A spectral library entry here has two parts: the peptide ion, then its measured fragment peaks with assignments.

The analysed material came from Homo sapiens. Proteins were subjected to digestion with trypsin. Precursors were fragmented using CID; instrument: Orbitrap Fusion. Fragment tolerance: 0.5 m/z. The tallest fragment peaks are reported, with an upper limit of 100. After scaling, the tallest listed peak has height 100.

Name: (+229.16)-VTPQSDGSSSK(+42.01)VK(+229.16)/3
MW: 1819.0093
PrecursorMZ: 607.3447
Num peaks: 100
230.17 2
240.19 5
248.34 2
323.17 3
329.47 3
345.17 1
366.91 4
375.20 2
376.26 65 y1
377.27 9 y1 M+1
378.22 2
392.30 3
393.01 2
410.57 6
430.22 5 b2
435.98 2
458.03 6
473.19 2
474.39 5
475.34 70 y2
476.30 16 y2 M+1
477.20 2
482.29 7 y7^2
486.29 2
487.49 4
492.43 3
501.50 9 b8^2
518.03 2
525.21 2
526.92 4
531.42 2
532.33 1
536.09 15 b9-18^2
543.40 3
544.51 3
545.50 3
549.26 2
560.24 2
563.33 2
566.07 2
567.81 4
570.34 6
571.21 2
572.35 1
574.47 3
575.31 3
575.95 2
576.66 2
577.39 2
578.68 2
579.40 12 b10-18^2
580.28 4
583.47 5 y9^2
585.19 2
586.34 8
587.96 3
589.47 34
591.03 5
592.09 4
592.99 2
594.24 3
595.54 81
596.82 3
598.78 16
645.44 9 y3
646.57 9
655.52 26 b4
663.71 6
664.63 100 b11-18^2
673.58 19 b11^2
696.03 1
704.74 3
705.54 3
709.34 3
714.11 10 b12-18^2
715.39 2
720.78 2
723.16 76 b12^2
730.19 2
732.34 5
733.34 2
742.65 3
783.29 1
819.41 2
820.45 1
834.47 2
857.12 3
902.29 1
914.41 2 b7
1001.55 5 b8
1002.49 2 b8 M+1
1039.55 2
1056.55 2
1058.11 1
1059.48 1
1088.57 9 b9
1089.54 4 b9 M+1
1174.51 5
1175.61 5
1192.60 3
Conf.: confident

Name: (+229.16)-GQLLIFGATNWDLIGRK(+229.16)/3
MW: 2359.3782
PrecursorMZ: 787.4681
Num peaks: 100
376.29 33 y1
408.55 38 y5^2
415.18 11 b2
523.38 10
528.28 10 b3
572.36 9
641.34 21 b4
666.55 9 y9^2
668.91 9
685.36 12
702.44 9 y4
712.26 8
716.33 24
722.23 8
723.30 10
726.09 9
727.01 8
730.51 19 y11^2
734.92 8
738.29 12
739.50 8
742.69 10
744.45 10
746.46 8
748.50 13
749.72 9
751.29 8
752.26 8
754.58 44 b5
755.79 19
756.94 16
758.50 9
760.84 10
761.52 13
762.34 12
765.04 12
766.33 41
767.43 13
768.42 26
769.39 14
770.19 28
771.68 30
772.40 22
773.37 26
775.74 51
777.01 32
778.45 16
779.49 8
804.09 25 y12^2
805.26 12
810.44 9
812.43 10
815.96 8
821.13 16
827.25 9
830.56 9
834.31 10
841.21 15
842.34 11
844.20 10
846.45 25
849.39 8
851.35 8
858.24 19
859.51 9
860.80 37 y13^2
862.29 13
865.84 9
871.15 16
872.38 11
874.49 8
876.44 14
877.49 9
896.47 8
901.39 14
911.68 16
913.06 8
914.75 10
916.60 11
917.41 12
918.39 13
919.56 9
922.21 8
931.82 8
944.86 10
946.67 9
954.42 13
955.60 8
959.09 12
973.50 10
974.29 8
984.08 9
985.07 21
993.34 17 b16^2
1002.20 17
1025.95 8
1066.83 12
1093.57 8
1102.32 100
1104.26 11
Conf.: confident

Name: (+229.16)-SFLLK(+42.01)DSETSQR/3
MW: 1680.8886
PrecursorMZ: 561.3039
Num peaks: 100
230.19 7
248.10 9
253.27 6
275.12 6
286.30 10 y2-17
303.13 6 y2
309.17 8
345.41 12
376.32 18
390.16 19 y3
403.03 12
411.57 6
430.84 100 b5^2
435.34 5
436.23 14
440.31 7
441.24 6
443.46 8
459.16 5
461.29 5
469.15 5
474.47 19
475.55 7
479.01 7
481.33 9
488.07 43
489.69 24
491.27 37 y4
492.60 6
495.30 5
497.04 44 y8^2
499.07 9
500.08 8
502.10 5
503.90 5
507.35 10
512.05 5
512.98 12
515.19 7
516.15 6
517.13 14
518.07 7
519.06 6
520.57 5
523.25 17
525.18 18
526.24 9
527.28 8
528.24 18
529.60 69
531.91 44 b7^2
533.62 7
534.59 14
535.29 6
536.18 15
538.02 6
539.54 37
540.67 60
543.35 81
544.49 15
545.51 49
546.59 13
547.31 12
548.56 61
549.46 100 a3
550.88 22
552.33 34
553.39 21
554.42 6
555.64 18 p-18^3
576.24 6
577.50 22 b3
582.78 6
587.58 20 b8-18^2
590.28 5
596.16 19
602.43 9 y5-18
612.79 7
620.33 16 y5
621.39 12
628.56 7
632.84 32
638.02 15 b9-18^2
646.96 30 b9^2
653.43 5
665.46 16
672.70 6
681.40 12
689.30 14
690.53 46 b4 or b10^2
695.83 6
707.59 61 y6
717.66 5
762.34 6
763.53 7
804.25 20
822.47 44 y7
860.59 13 b5
975.46 7
992.67 5 y8
Conf.: confident

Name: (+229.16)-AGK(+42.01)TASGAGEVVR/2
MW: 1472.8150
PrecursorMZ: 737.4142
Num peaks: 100
230.28 14
273.29 9 a1
301.25 13 b1
319.28 10
356.46 9
358.40 14 b2
373.30 19 y3
375.18 8
382.27 10
383.33 15
385.03 7
413.57 9
458.22 10
485.17 12
486.68 10
500.50 11
528.36 35 b3
542.34 11
551.38 12
563.18 10
564.10 11
582.13 7
585.04 8
601.26 13
605.24 7
611.19 9
613.99 8
618.76 11
622.43 8
623.20 14
623.92 10
629.45 31 b4
637.88 9
638.68 8
642.39 7
646.33 15
666.26 8
672.95 12
673.57 9
675.11 12
676.17 9
678.32 8
681.34 9
682.70 14
683.87 12
687.40 84 y7
688.28 15 y7 M+1
693.07 14
695.60 11
697.30 8
700.34 24 b5
701.17 35
702.37 11
704.37 24
705.36 24
706.07 34
706.87 16
708.30 19
709.18 9
710.51 15
713.61 19
715.42 49
716.45 65
717.35 19
718.32 9
719.40 99
720.49 34
721.38 36
722.35 33
723.25 26
725.21 18
726.37 9
728.39 100 p-18^2
764.01 7
773.92 12
774.65 13
787.41 21 b6
796.98 11
798.37 14
816.09 8
831.37 16
833.89 10
843.72 7
844.53 16 b7
845.39 32 y9
882.29 10
915.43 18 b8
946.39 42 y10
1101.67 52 b10
1173.62 45 y12
1200.53 36 b11
1244.85 19
1298.48 8
1299.68 30 b12
1300.68 7 b12 M+1
1315.62 28
1316.56 42
1317.63 23
1318.64 28
1319.66 13
Conf.: confident

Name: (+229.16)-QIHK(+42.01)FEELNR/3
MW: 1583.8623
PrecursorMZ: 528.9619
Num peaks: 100
253.06 6
290.12 11
290.86 14
304.72 9 b3^2
313.31 10
318.18 9
350.37 14
353.02 10
358.92 7
375.87 40
389.79 100 b4^2
392.29 7
393.17 7
394.27 7
397.61 6
402.22 18 y3
409.02 14
410.05 18
416.42 11
433.31 8
437.19 11
438.38 8
440.30 7
441.27 7
447.35 11
449.45 30
453.76 10
455.05 8
457.43 9
459.86 9
463.20 48 b5^2
464.37 7
466.18 20
468.26 10
471.14 41 b2 or b9^3
472.34 7
474.13 9
477.07 7
479.66 7
481.08 18
482.15 11
483.16 14
483.85 9
484.86 26
488.08 7
489.56 58 y7^2
493.35 42
496.11 22
497.45 11
498.65 10
499.78 9
502.87 6
504.73 8
506.62 9
507.64 35
508.64 25
509.83 8
511.19 73
512.37 29
513.03 17
513.77 30
514.91 8
516.42 16
517.12 11
518.18 43
519.97 78
520.89 19
521.78 10
523.10 74 p-18^3
523.89 8
547.02 10
548.82 12
557.96 13 y8^2
560.39 6
575.88 10
577.09 7
579.60 11
590.61 8
592.43 28 b7^2
595.68 7
605.48 9
608.32 48 b3
624.13 8
625.34 43
626.26 7
628.82 7
642.47 11
649.09 11 b8^2
652.26 8
655.58 6
660.25 60 y5
661.16 11 y5 M+1
669.21 11
698.66 22
705.72 9
715.19 13
716.25 8
773.40 7
807.47 58 y6
977.39 11 y7
Conf.: confident